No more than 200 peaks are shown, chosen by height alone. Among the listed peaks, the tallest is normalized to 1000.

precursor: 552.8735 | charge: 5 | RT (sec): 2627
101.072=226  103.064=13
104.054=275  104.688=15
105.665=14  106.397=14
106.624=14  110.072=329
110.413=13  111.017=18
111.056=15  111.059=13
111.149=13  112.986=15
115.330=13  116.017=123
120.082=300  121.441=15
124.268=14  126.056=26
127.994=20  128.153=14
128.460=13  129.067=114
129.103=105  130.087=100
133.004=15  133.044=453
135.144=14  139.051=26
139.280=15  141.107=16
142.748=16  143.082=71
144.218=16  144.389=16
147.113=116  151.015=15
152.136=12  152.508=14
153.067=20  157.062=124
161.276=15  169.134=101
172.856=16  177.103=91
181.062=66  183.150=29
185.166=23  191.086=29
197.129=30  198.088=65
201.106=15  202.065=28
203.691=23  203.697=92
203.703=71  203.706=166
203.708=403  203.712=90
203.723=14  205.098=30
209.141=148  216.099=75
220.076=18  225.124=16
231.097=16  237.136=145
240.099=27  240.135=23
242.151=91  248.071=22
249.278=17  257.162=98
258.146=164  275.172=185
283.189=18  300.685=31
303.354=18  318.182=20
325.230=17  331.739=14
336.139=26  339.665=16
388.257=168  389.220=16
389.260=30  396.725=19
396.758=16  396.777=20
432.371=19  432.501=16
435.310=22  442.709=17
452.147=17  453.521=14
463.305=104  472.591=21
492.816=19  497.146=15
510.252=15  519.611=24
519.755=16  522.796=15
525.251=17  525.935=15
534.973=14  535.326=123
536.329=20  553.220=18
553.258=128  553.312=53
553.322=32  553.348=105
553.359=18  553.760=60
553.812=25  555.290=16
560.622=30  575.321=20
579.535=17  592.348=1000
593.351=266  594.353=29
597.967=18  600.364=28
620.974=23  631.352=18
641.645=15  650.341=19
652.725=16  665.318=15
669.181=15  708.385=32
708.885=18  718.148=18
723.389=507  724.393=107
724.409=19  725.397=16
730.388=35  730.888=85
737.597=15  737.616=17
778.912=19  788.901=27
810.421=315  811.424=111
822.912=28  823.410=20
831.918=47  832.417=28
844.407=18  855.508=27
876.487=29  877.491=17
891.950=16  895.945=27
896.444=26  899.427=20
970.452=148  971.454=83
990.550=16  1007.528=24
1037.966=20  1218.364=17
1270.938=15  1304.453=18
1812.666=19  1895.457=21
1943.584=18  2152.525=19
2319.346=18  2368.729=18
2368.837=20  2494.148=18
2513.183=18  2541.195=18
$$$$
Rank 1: HVLIHTGERPFQC(+57.02)SQC(+57.02)SMGFIQK 99%
Modifications: carbamidomethylation on C13 and carbamidomethylation on C16; Molecular formula: C119H186N36O34S3; Calculated monoisotopic mass: 2759.3094 Da; Precursor mass error: +7.8 ppm; Intensity explained: 63%; Cleavages seen: 14 of 22; Taxon: Homo sapiens; Neutral mass: 2759.331 Da; Stretches of unproven order: H1-V2, T6-Q12
Interpreted peaks:
- 592.348: y5+
- 723.389: y6+
- 133.044: imm C(cam)
- 110.072: imm H
- 810.421: y7+
- 120.082: imm F
- 104.054: imm M
- 593.351: y5+ 13C
- 101.072: imm Q
- 275.172: y2+
- 388.257: y3+
- 258.146: y2-NH3+
- 970.452: y8+
- 209.141: a2+
- 237.136: b2+
- 535.326: y4+
- 147.113: y1+
- 811.424: y7+ 13C
- 724.393: y6+ 13C
- 129.103: y1-H2O+
- 463.305: b4+
- 130.087: y1-NH3+
- 257.162: y2-H2O+
- 242.151: int(IQ)
- 177.103: int(GF-CO)
- 971.454: y8+ 13C
- 216.099: int(SQ)
- 198.088: int(SQ-H2O)
- 831.918: b14++
- 708.385: b12++
- 300.685: b5++
- 205.098: int(GF)
- 389.260: y3+ 13C
- 594.353: y5+ 13C2
- 822.912: b14-H2O++
- 832.417: b14++ 13C
- 600.364: b5+
- 895.945: b15++
- 336.139: int(MGF)
- 896.444: b15++ 13C
- 248.071: int(C(+57.02)S)
- 435.310: a4+
- 472.591: b12+++
- 318.182: int(GFI)
- 823.410: b14-H2O++ 13C
- 575.321: y5-NH3+
- 536.329: y4+ 13C
- 220.076: int(C(+57.02)S-CO)
- 708.885: b12++ 13C
- 389.220: int(FIQ)
- 725.397: y6+ 13C2
- 525.935: b13+++

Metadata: The sample is from Homo sapiens. The sample: strain: U2OS; material: cells; method: Q Exactive HF; fraction: F3. Digestion: trypsin. Precursor fragmentation: HCD.